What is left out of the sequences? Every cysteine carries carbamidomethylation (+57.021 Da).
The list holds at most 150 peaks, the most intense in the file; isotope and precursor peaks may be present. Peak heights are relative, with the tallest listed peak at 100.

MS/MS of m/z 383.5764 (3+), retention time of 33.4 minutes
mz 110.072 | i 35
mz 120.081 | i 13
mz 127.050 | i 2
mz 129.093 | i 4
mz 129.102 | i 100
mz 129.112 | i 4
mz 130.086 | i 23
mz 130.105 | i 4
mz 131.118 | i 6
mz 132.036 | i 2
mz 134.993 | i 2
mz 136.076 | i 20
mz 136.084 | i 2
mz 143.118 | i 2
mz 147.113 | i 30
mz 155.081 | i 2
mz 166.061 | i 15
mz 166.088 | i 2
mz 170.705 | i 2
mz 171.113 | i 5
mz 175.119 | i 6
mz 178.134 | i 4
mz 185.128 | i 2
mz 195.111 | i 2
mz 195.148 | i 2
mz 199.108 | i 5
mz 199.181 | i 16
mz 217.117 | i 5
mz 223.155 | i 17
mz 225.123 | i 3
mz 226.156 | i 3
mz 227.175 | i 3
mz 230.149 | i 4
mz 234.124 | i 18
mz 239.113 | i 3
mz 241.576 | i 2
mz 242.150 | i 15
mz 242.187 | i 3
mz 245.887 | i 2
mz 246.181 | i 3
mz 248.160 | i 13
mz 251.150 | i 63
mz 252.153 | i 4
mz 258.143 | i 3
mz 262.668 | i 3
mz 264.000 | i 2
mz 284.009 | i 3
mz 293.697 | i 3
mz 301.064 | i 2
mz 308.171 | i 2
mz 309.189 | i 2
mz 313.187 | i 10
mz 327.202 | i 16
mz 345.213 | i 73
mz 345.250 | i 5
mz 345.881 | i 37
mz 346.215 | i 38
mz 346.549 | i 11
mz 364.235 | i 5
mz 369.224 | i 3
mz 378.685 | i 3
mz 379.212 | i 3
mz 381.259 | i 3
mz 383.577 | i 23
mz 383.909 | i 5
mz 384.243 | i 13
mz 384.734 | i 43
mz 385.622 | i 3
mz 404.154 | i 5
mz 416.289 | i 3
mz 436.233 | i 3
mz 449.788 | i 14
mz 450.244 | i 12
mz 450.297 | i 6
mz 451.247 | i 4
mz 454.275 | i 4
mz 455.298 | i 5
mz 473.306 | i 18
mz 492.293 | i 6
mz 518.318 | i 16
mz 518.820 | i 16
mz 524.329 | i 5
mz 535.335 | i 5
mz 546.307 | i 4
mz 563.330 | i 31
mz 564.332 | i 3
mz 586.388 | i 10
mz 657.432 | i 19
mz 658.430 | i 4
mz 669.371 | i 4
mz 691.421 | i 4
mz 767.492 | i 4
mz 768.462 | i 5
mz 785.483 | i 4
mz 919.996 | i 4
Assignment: LHLQALKPTK [99%]
Mods: none | Precursor mass error: -0.3 ppm | Explained intensity: 72% | Cleavages seen: 9 of 9 | From protein: Protein Z-dependent protease inhibitor (SERPINA10, Q9UK55) | Location: 128-137 | Taxon: Homo sapiens | Observed mass: 1147.707 Da | Residues the ladder does not order: none
What each peak is: [(147.113, "y1"), (248.160, "y2"), (345.213, "y3"), (473.306, "y4"), (586.388, "y5"), (293.697, "y5^2"), (657.432, "y6"), (785.483, "y7"), (449.788, "y8^2"), (518.318, "y9^2"), (345.881, "y9^3"), (251.150, "b2"), (364.235, "b3"), (492.293, "b4"), (563.330, "b5"), (129.102, "y1-H2O"), (130.086, "y1-NH3"), (230.149, "y2-H2O"), (327.202, "y3-H2O"), (455.298, "y4-H2O"), (768.462, "y7-NH3"), (546.307, "b5-NH3"), (223.155, "a2"), (535.335, "a5"), (383.577, "precursor^3"), (171.113, "int. PT-CO"), (185.128, "int. AL"), (199.108, "int. PT"), (226.156, "int. KP"), (242.150, "int. LQ"), (242.187, "int. LK"), (313.187, "int. LQA"), (450.244, "int. HLQA"), (110.072, "Imm-H"), (130.105, "y1-H2O isotope"), (252.153, "b2 isotope"), (346.215, "y9^3 isotope"), (346.549, "y9^3 2nd isotope"), (383.909, "precursor^3 isotope"), (451.247, "int. HLQA isotope"), (518.820, "y9^2 isotope"), (564.332, "b5 isotope"), (658.430, "y6 isotope")]

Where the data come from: Source species: Homo sapiens. Fragmentation type: HCD.